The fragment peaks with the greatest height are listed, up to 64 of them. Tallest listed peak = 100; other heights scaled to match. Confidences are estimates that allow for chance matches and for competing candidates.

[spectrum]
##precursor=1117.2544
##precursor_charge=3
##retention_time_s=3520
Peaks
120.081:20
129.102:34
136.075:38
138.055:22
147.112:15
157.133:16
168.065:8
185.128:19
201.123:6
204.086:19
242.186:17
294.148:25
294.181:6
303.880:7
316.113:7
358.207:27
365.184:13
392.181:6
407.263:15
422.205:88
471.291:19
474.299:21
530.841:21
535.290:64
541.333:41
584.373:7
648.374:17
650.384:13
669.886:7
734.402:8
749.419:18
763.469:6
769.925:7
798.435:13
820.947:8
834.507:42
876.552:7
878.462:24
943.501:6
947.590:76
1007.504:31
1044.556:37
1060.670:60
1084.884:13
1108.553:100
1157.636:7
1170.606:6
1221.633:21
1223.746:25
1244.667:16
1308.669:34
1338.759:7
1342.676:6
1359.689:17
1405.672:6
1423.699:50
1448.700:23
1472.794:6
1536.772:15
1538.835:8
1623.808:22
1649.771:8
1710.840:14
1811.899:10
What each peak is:
- y1+, 147.112
- y2+, 294.148
- y3+, 365.184
- y4+, 422.205
- y5+, 535.290
- y6+, 648.374
- y7+, 749.419
- y8+, 878.462
- y9+, 1007.504
- y10+, 1108.553
- y11+, 1221.633
- y12+, 1308.669
- y13+, 1423.699
- y14+, 1536.772
- y15+, 1623.808
- y16+, 1710.840
- y17+, 1811.899
- b2+, 185.128
- b5+, 541.333
- b8+, 834.507
- b9+, 947.590
- b9++, 474.299
- b10+, 1060.670
- b10++, 530.841
- b11+, 1223.746
- b12+, 1338.759
- b12++, 669.886
- b13++, 734.402
- b14+, 1538.835
- b14++, 769.925
- y1-H2O+, 129.102
- y4-CH4SO+, 358.207
- y5-CH4SO+, 471.291
- y6-CH4SO+, 584.373
- y9-CH4SO+, 943.501
- y10-CH4SO+, 1044.556
- y11-CH4SO+, 1157.636
- y12-CH4SO+, 1244.667
- y13-CH4SO+, 1359.689
- y13-H2O+, 1405.672
- b25-H2O++, 1342.676
- a2+, 157.133
- int(SL), 201.123
- int(LK), 242.186
- int(PPV), 294.181
- int(DEA), 316.113
- int(LYD), 392.181
- int(PPVI), 407.263
- Imm-Y, 136.075
Peptide: AILKDPPVILYDEATSSLDSITEETILGAM[+15.9949]K
Estimated confidence: highly likely, 90%
PTMs: oxidation on M30; Chemical formula: C148H245N33O52S; Theoretical neutral mass: 3348.7262 Da; Precursor mass error: +4.5 ppm; Intensity explained: 87%; Source protein: Iron-sulfur clusters transporter ABCB7, mitochondrial (ABCB7, O75027); Taxon: Homo sapiens; Residues the ladder does not order: A1-I2, L3-D5, P6-V8

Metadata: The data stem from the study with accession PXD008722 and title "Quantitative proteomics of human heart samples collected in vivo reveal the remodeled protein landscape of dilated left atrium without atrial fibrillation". Origin (species): Homo sapiens. Sample details: material: right atrium biopsy; clinical group: mitral valve regurgitation; fraction: 3. The enzyme used for digestion was trypsin. Instrument and fragmentation method: Q Exactive, HCD.